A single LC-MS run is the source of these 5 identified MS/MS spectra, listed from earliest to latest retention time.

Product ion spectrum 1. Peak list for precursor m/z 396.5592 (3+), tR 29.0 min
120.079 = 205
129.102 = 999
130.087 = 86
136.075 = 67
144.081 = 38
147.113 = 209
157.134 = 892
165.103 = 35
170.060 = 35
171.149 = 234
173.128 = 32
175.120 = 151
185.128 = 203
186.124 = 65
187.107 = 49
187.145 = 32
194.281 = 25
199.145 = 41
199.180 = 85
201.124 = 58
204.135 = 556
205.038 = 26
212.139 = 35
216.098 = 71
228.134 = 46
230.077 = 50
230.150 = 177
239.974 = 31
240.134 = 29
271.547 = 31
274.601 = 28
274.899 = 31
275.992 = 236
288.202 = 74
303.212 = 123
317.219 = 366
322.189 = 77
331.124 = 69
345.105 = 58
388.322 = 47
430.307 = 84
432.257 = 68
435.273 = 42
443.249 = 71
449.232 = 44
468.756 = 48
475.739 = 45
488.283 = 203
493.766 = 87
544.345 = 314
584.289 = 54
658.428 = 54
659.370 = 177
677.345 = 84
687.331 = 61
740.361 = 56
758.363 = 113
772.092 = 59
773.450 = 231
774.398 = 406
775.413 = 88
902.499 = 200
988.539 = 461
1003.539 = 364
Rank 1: ALTKDN[+0.9840]NLLGK
Confidence in the match: 95%
Alternative assignments: none in contention
Bonds covered: 9 of 10 | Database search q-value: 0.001
Explained peaks:
120.079 = 205 [?]
129.102 = 999 [y1-H2O]
130.087 = 86 [y1-NH3]
136.075 = 67 [?]
144.081 = 38 [?]
147.113 = 209 [y1]
157.134 = 892 [a2]
165.103 = 35 [?]
170.060 = 35 [?]
171.149 = 234 [?]
173.128 = 32 [?]
175.120 = 151 [?]
185.128 = 203 [b2]
186.124 = 65 [y2-H2O]
187.107 = 49 [y2-NH3]
187.145 = 32 [?]
194.281 = 25 [?]
199.145 = 41 [?]
199.180 = 85 [?]
201.124 = 58 [?]
204.135 = 556 [y2]
205.038 = 26 [?]
212.139 = 35 [int TK-H2O]
216.098 = 71 [?]
228.134 = 46 [int NL]
230.077 = 50 [int N[+0.9840]N]
230.150 = 177 [int TK]
239.974 = 31 [?]
240.134 = 29 [?]
271.547 = 31 [?]
274.601 = 28 [?]
274.899 = 31 [?]
275.992 = 236 [?]
288.202 = 74 [?]
303.212 = 123 [?]
317.219 = 366 [y3]
322.189 = 77 [?]
331.124 = 69 [?]
345.105 = 58 [int DN[+0.9840]N]
388.322 = 47 [?]
430.307 = 84 [y4]
432.257 = 68 [?]
435.273 = 42 [?]
443.249 = 71 [?]
449.232 = 44 [?]
468.756 = 48 [?]
475.739 = 45 [?]
488.283 = 203 [?]
493.766 = 87 [y9-NH3++]
544.345 = 314 [y5]
584.289 = 54 [?]
658.428 = 54 [?]
659.370 = 177 [y6]
677.345 = 84 [?]
687.331 = 61 [?]
740.361 = 56 [b7-H2O]
758.363 = 113 [b7]
772.092 = 59 [?]
773.450 = 231 [?]
774.398 = 406 [y7]
775.413 = 88 [?]
902.499 = 200 [y8]
988.539 = 461 [?]
1003.539 = 364 [y9]

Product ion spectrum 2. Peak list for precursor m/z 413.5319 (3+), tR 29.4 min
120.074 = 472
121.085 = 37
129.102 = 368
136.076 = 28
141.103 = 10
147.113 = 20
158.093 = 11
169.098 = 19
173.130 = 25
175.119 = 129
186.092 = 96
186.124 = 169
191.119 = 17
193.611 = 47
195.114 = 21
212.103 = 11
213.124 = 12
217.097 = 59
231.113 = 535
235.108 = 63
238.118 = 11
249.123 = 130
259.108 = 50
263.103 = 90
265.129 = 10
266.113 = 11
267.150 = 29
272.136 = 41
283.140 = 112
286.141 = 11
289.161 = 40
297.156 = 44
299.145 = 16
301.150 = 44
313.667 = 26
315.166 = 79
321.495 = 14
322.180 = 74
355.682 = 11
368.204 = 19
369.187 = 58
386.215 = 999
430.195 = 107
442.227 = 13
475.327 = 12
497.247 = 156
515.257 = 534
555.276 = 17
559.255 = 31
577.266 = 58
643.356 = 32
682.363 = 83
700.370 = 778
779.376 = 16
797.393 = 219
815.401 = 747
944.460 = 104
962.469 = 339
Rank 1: EFFN[+0.9840]GKEPNR
Confidence in the match: 99%
Alternative assignments: none in contention
Bonds covered: 9 of 9 | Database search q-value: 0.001
Explained peaks:
120.074 = 472 [?]
121.085 = 37 [?]
129.102 = 368 [?]
136.076 = 28 [?]
141.103 = 10 [?]
147.113 = 20 [?]
158.093 = 11 [y1-NH3]
169.098 = 19 [?]
173.130 = 25 [?]
175.119 = 129 [y1]
186.092 = 96 [?]
186.124 = 169 [int GK]
191.119 = 17 [?]
193.611 = 47 [y3++]
195.114 = 21 [?]
212.103 = 11 [int PN]
213.124 = 12 [?]
217.097 = 59 [?]
231.113 = 535 [?]
235.108 = 63 [int FN[+0.9840]-CO]
238.118 = 11 [?]
249.123 = 130 [a2]
259.108 = 50 [b2-H2O]
263.103 = 90 [int FN[+0.9840]]
265.129 = 10 [?]
266.113 = 11 [?]
267.150 = 29 [?]
272.136 = 41 [y2-NH3]
283.140 = 112 [?]
286.141 = 11 [?]
289.161 = 40 [y2]
297.156 = 44 [int GKE-H2O]
299.145 = 16 [?]
301.150 = 44 [int N[+0.9840]GK]
313.667 = 26 [y5-NH3++]
315.166 = 79 [int GKE]
321.495 = 14 [y8+++]
322.180 = 74 [y5++]
355.682 = 11 [?]
368.204 = 19 [y3-H2O]
369.187 = 58 [y3-NH3]
386.215 = 999 [y3]
430.195 = 107 [int N[+0.9840]GKE]
442.227 = 13 [?]
475.327 = 12 [?]
497.247 = 156 [y4-H2O]
515.257 = 534 [y4]
555.276 = 17 [y9++]
559.255 = 31 [?]
577.266 = 58 [?]
643.356 = 32 [y5]
682.363 = 83 [y6-H2O]
700.370 = 778 [y6]
779.376 = 16 [?]
797.393 = 219 [y7-H2O]
815.401 = 747 [y7]
944.460 = 104 [y8-H2O]
962.469 = 339 [y8]

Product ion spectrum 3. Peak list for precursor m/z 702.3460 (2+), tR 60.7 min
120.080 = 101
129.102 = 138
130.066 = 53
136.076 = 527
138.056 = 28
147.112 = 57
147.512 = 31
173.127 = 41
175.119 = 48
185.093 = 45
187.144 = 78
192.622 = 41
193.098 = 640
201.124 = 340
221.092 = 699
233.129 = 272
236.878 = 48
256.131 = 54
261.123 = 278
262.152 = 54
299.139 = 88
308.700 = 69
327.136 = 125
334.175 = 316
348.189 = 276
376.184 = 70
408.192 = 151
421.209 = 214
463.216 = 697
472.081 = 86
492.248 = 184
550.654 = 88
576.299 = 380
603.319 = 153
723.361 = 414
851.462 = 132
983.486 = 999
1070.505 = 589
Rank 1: GYISPYFIN[+0.9840]NSK
Confidence in the match: 98%
Alternative assignments: none in contention
Bonds covered: 8 of 11 | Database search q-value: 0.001
Explained peaks:
120.080 = 101 [imm. F]
129.102 = 138 [y1-H2O]
130.066 = 53 [?]
136.076 = 527 [imm. Y]
138.056 = 28 [?]
147.112 = 57 [y1]
147.512 = 31 [?]
173.127 = 41 [int IS-CO]
175.119 = 48 [?]
185.093 = 45 [int SP]
187.144 = 78 [?]
192.622 = 41 [?]
193.098 = 640 [a2]
201.124 = 340 [int IS]
221.092 = 699 [b2]
233.129 = 272 [int PY-CO]
236.878 = 48 [?]
256.131 = 54 [?]
261.123 = 278 [int PY]
262.152 = 54 [?]
299.139 = 88 [?]
308.700 = 69 [?]
327.136 = 125 [?]
334.175 = 316 [b3]
348.189 = 276 [y3]
376.184 = 70 [int FIN[+0.9840]]
408.192 = 151 [int PYF]
421.209 = 214 [b4]
463.216 = 697 [y4]
472.081 = 86 [?]
492.248 = 184 [y8++]
550.654 = 88 [?]
576.299 = 380 [y5]
603.319 = 153 [?]
723.361 = 414 [y6]
851.462 = 132 [?]
983.486 = 999 [y8]
1070.505 = 589 [y9]

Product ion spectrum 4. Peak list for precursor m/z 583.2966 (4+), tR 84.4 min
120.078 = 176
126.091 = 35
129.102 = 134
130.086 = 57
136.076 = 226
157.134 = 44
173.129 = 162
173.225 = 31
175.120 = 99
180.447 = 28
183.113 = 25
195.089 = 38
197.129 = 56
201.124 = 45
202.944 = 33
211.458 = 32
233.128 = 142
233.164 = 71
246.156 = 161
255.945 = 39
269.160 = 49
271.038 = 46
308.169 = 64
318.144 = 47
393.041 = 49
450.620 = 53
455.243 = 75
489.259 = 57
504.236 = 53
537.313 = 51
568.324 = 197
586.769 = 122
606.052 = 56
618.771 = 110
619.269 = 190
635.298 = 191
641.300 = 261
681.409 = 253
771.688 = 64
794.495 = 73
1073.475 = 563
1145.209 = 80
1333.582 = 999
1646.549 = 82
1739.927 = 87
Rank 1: LFGHLILTTPYGIM[+15.9949]DHEEAR at M+1
Confidence in the match: 99%
Alternative assignments: none in contention
Bonds covered: 11 of 19 | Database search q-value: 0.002
Explained peaks:
120.078 = 176 [imm. F]
126.091 = 35 [?]
129.102 = 134 [?]
130.086 = 57 [?]
136.076 = 226 [imm. Y]
157.134 = 44 [?]
173.129 = 162 [?]
173.225 = 31 [?]
175.120 = 99 [y1]
180.447 = 28 [?]
183.113 = 25 [?]
195.089 = 38 [int GH]
197.129 = 56 [?]
201.124 = 45 [?]
202.944 = 33 [?]
211.458 = 32 [?]
233.128 = 142 [?]
233.164 = 71 [a2]
246.156 = 161 [y2]
255.945 = 39 [?]
269.160 = 49 [?]
271.038 = 46 [?]
308.169 = 64 [int GHL]
318.144 = 47 [int PYG]
393.041 = 49 [?]
450.620 = 53 [?]
455.243 = 75 [b4]
489.259 = 57 [?]
504.236 = 53 [y4]
537.313 = 51 [?]
568.324 = 197 [b5]
586.769 = 122 [y10-CH4SO++]
606.052 = 56 [?]
618.771 = 110 [y10++]
619.269 = 190 [y10++ M+1]
635.298 = 191 [?]
641.300 = 261 [y5]
681.409 = 253 [b6]
771.688 = 64 [?]
794.495 = 73 [b7]
1073.475 = 563 [y9]
1145.209 = 80 [?]
1333.582 = 999 [y11]
1646.549 = 82 [?]
1739.927 = 87 [?]

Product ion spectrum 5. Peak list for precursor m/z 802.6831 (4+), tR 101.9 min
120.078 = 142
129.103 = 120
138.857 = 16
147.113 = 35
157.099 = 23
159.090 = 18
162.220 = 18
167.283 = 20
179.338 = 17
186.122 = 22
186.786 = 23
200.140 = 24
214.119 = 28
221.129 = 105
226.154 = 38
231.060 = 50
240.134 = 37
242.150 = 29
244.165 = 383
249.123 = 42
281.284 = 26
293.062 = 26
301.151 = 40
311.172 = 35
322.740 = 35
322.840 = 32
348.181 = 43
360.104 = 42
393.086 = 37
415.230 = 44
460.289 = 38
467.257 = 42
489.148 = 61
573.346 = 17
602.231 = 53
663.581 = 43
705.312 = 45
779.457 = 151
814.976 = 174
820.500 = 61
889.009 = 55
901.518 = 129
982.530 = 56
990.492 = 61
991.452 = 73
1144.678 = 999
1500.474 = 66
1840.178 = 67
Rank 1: N[+0.9840]DEELNKFLAGVTFASGGVLPNIHNVLLPK
Confidence in the match: 90%
Alternative assignments: none in contention
Bonds covered: 10 of 29 | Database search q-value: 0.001
Explained peaks:
120.078 = 142 [imm. F]
129.103 = 120 [y1-H2O]
138.857 = 16 [?]
147.113 = 35 [y1]
157.099 = 23 [int GV]
159.090 = 18 [?]
162.220 = 18 [?]
167.283 = 20 [?]
179.338 = 17 [?]
186.122 = 22 [int NV-CO]
186.786 = 23 [?]
200.140 = 24 [?]
214.119 = 28 [int NV]
221.129 = 105 [int TF-CO]
226.154 = 38 [y2-H2O]
231.060 = 50 [b2]
240.134 = 37 [?]
242.150 = 29 [int LAG]
244.165 = 383 [y2]
249.123 = 42 [int TF]
281.284 = 26 [?]
293.062 = 26 [?]
301.151 = 40 [int SGGV]
311.172 = 35 [?]
322.740 = 35 [?]
322.840 = 32 [?]
348.181 = 43 [?]
360.104 = 42 [b3]
393.086 = 37 [?]
415.230 = 44 [?]
460.289 = 38 [int KFLA]
467.257 = 42 [?]
489.148 = 61 [b4]
573.346 = 17 [?]
602.231 = 53 [b5]
663.581 = 43 [?]
705.312 = 45 [?]
779.457 = 151 [y15++]
814.976 = 174 [y16++]
820.500 = 61 [y7]
889.009 = 55 [?]
901.518 = 129 [?]
982.530 = 56 [?]
990.492 = 61 [?]
991.452 = 73 [?]
1144.678 = 999 [y10]
1500.474 = 66 [?]
1840.178 = 67 [?]

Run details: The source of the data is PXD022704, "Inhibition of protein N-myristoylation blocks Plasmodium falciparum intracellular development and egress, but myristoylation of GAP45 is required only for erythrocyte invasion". Origin (species): Plasmodium falciparum 3D7. The study tests how inhibiting N-myristoyltransferase with IMP-1002 during schizogony affects protein myristoylation in synchronized blood-stage Plasmodium falciparum. Parasites were metabolically labelled with the myristic acid analogue YnMyr for 11 hours (34 to 45 hours post-invasion) in the presence of IMP-1002 or DMSO. Labelled proteins were click-tagged, enriched on neutravidin and quantified label-free, with 3 biological replicates each injected 3 times. Conditions of this sample: strain: 3D7; material: schizont-stage parasites (saponin-lysed infected erythrocytes); treatment: vehicle (DMSO); time: 11 hours labelling, 34 to 45 hours post-invasion; medium: RPMI 1640 with Albumax II; extract: YnMyr-labelled proteins, neutravidin enriched. Proteins were digested with trypsin. What were the spectra measured on? Q Exactive.